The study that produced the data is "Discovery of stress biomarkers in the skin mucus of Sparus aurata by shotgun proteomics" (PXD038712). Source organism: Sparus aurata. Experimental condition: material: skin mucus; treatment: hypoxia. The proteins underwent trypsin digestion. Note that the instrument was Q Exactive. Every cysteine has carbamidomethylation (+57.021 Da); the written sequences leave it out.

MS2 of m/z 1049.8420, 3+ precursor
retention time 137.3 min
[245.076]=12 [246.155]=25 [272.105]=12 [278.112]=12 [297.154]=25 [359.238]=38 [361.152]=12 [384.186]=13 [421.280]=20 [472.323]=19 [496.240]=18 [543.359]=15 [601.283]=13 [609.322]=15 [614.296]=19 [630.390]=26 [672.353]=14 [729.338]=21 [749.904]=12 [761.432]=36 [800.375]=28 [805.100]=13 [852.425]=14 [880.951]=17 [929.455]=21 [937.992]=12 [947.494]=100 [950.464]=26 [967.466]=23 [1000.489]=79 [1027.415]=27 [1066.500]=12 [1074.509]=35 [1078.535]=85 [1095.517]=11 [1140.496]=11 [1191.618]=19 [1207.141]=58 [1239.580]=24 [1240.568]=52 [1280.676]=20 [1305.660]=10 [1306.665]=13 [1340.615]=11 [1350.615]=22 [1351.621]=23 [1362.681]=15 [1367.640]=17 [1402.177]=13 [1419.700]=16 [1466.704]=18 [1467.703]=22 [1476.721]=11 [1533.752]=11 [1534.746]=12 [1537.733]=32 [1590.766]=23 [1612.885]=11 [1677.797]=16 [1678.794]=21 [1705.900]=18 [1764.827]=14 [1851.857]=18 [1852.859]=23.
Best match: TVKDEVEGAAPAQSSSGGGGGNLMGEMSAILAR
Est. probability: 99%
Modified residues: none | Molecular formula: C128H215N39O49S2 | Theoretical neutral mass: 3146.4972 Da | Share of listed intensity explained: 53% | Backbone bonds with an ion: 21 of 32 | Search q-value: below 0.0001 | Protein: Vasodilator stimulated phosphoprotein a (VASP, A0A671TTK8) | Species: Sparus aurata
Interpreted peaks: 947.494 [y9+] | 1078.535 [y10+] | 1000.489 [b10+] | 359.238 [y3+] | 761.432 [y7+] | 1074.509 [y23++] | 630.390 [y6+] | 297.154 [int PAQ] | 246.155 [y2+] | 1852.859 [y20+ isotope] | 1590.766 [y17+] | 1678.794 [y18+ isotope] | 929.455 [b9+] | 1191.618 [y11+] | 472.323 [y4+] | 1851.857 [y20+] | 1419.700 [y14+] | 1677.797 [y18+] | 543.359 [y5+] | 1362.681 [y13+] | 1764.827 [y19+] | 672.353 [b6+] | 384.186 [int PAQS] | 1306.665 [y12+ isotope] | 245.076 [int DE] | 1534.746 [y16+ isotope] | 1476.721 [y15+] | 1533.752 [y16+] | 1305.660 [y12+]